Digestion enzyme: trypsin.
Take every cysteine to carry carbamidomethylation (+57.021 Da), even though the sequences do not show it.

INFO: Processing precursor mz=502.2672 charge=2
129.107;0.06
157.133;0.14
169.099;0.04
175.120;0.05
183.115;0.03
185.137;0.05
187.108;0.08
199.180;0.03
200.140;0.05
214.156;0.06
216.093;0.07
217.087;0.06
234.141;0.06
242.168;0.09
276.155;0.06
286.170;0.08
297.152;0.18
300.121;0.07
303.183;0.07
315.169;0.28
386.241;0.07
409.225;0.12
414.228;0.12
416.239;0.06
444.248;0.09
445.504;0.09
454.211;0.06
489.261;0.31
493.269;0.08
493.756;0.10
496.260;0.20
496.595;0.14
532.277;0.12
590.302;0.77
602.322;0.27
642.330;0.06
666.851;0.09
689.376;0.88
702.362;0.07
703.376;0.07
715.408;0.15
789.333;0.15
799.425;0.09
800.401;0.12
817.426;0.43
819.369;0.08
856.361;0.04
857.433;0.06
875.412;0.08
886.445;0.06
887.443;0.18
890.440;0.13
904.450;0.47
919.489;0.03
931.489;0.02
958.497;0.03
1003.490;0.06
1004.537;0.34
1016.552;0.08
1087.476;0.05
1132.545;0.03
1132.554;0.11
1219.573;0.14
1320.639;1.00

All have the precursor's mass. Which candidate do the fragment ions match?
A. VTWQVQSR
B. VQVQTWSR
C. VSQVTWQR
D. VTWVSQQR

Option C. Matched b and y ions: 3 for A, 2 for B, 11 for C and 3 for D.

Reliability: firm, 99%
Matched peaks:
169.10 → b2-H2O
175.12 → y1
187.11 → b2
297.15 → b3-H2O
303.18 → y2
315.17 → b3
386.24 → a4
409.23 → y6^2+
414.23 → b4
489.26 → y3
493.27 → p-H2O^2+
493.76 → p-NH3^2+
590.30 → y4
689.38 → y5
799.43 → y6-H2O
800.40 → y6-NH3
817.43 → y6
886.45 → y7-H2O
887.44 → y7-NH3
904.45 → y7